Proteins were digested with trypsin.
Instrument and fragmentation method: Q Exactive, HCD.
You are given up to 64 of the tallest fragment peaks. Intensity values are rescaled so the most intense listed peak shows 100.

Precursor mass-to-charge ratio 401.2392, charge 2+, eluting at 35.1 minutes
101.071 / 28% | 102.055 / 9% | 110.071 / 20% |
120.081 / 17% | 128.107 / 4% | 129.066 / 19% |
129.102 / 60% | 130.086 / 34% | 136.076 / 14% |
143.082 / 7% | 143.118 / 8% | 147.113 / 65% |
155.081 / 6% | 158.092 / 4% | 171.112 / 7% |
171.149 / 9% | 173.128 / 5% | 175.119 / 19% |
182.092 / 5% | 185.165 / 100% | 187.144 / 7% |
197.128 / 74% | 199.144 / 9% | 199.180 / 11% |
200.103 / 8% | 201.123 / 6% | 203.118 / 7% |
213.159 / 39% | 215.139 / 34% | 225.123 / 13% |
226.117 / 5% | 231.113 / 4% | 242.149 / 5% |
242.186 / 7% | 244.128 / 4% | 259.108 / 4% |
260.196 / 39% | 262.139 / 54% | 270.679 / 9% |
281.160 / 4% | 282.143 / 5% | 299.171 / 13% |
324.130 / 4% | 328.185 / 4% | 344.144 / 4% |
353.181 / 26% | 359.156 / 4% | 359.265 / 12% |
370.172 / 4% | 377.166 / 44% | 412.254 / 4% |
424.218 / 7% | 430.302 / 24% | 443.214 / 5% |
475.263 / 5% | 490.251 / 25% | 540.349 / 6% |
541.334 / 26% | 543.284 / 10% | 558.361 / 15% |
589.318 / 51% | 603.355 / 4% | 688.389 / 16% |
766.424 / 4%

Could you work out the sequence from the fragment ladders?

Precursor at m/z 401.2392 and 2+, hence neutral mass 800.464 Da.

y series, read from the C-terminus, beginning at water plus a proton (19.018):
y1 147.113: +128.095 = K
y2 262.139: +115.026 = D
y3 377.166: +115.027 = D
y4 490.251: +113.085 = L/I
y5 589.318: +99.067 = V
y6 688.389: +99.071 = V
Delta (MH+ - last y): 113.08 = L/I

The spectrum is assigned to IVVIDDK, calculated mass 800.464 Da. The masses do not tell L from I, so that choice is not read from the ladders.

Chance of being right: 99%
Annotated peaks:
m/z 129.102: y(1)-H2O
m/z 130.086: y(1)-NH3
m/z 147.113: y(1)
m/z 171.149: internal VV-CO
m/z 185.165: a(2)
m/z 199.144: internal VV
m/z 213.159: b(2)
m/z 244.128: y(2)-H2O
m/z 262.139: y(2)
m/z 328.185: internal VID
m/z 344.144: internal IDD
m/z 359.156: y(3)-H2O
m/z 377.166: y(3)
m/z 443.214: internal VIDD
m/z 490.251: y(4)
m/z 589.318: y(5)
m/z 688.389: y(6)